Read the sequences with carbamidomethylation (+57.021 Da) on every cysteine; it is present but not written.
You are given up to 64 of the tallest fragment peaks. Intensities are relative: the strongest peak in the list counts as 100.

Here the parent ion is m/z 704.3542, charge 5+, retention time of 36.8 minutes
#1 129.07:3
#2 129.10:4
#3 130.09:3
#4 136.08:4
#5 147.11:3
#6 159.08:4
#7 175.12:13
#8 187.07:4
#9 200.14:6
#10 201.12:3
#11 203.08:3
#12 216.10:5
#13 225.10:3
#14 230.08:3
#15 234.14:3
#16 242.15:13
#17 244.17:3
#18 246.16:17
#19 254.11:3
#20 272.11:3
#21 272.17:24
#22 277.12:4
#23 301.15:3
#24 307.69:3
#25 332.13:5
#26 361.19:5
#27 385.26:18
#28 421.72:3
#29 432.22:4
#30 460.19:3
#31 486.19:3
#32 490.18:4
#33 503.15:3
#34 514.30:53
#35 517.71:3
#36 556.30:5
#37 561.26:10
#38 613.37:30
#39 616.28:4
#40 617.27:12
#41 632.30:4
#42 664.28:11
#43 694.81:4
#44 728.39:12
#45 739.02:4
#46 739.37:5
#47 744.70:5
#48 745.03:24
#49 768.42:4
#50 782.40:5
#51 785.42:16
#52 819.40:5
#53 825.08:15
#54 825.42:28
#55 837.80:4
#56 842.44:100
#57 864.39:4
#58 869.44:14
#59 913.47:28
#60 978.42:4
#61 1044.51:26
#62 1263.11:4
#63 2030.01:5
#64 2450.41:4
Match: SHFRDKYRLPKNETDESQIQMAGGDVELPR at M+1
Confidence: 0.90
Theoretical neutral mass: 3515.7216 Da; From protein: Complexin-3 (CPLX3, Q8WVH0); Neutral mass: 3516.735 Da (M+1 peak)
Marked peaks: 175.12 = y1; 272.17 = y2; 385.26 = y3; 514.30 = y4; 613.37 = y5; 728.39 = y6; 785.42 = y7; 842.44 = y8; 421.72 = y8^2+; 913.47 = y9; 1044.51 = y10; 225.10 = b2; 744.70 = b18^3+; 782.40 = b19^3+; 825.08 = b20^3+; 825.42 = y8-NH3; 864.39 = y16-NH3^2+; 129.07 = int. AG; 203.08 = int. MA; 216.10 = int. SQ; 230.08 = int. GGD; 242.15 = int. QI; 136.08 = imm Y; 745.03 = b18^3+ isotope

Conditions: Biological source: Homo sapiens. The peptides result from digestion with trypsin. Fragmented by HCD.